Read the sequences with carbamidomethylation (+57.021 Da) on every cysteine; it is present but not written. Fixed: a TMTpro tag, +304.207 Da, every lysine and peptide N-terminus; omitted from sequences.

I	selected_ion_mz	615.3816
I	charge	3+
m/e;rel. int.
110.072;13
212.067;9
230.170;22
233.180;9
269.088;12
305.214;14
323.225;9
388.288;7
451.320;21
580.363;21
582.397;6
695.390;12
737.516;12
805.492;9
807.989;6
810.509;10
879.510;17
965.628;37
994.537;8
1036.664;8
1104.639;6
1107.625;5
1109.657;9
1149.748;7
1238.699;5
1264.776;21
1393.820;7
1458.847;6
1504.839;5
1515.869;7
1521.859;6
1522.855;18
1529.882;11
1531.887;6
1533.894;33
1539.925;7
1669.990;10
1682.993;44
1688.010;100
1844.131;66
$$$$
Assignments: 451.320 (y1 +K), 580.363 (y2 +E), 695.390 (y3 +D), 879.510 (y5 +AL), 994.537 (y6 +D), 1107.625 (y7 +I), 737.516 (b1 +K), 965.628 (b3 +ID), 1036.664 (b4 +A), 1149.748 (b5 +L), 1264.776 (b6 +D), 1393.820 (b7 +E), 1844.131 (precursor), 305.214 (whole tag)
Proposed sequence: KIDALDEK, probability 0.99
Modifications: only the fixed ones
Formula: C64[13C]21H145N13[15N]6O24
Calculated monoisotopic mass: 1843.1236 Da
Error: -0.4 ppm
Bond coverage: 7 of 7
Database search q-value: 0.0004
Taxon: Python bivittatus
Observed mass: 1843.123 Da
Residues the ladder does not order: none

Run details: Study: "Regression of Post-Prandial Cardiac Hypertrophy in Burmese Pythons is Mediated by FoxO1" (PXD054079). Derived from Python bivittatus. Conditions of this sample: material: heart ventricle tissue; mixed: pooled feeding timepoints (TMT multiplex). For digestion, trypsin was used. Data acquired on Q Exactive HF-X. Note that fragments of known charge are reported as if singly charged.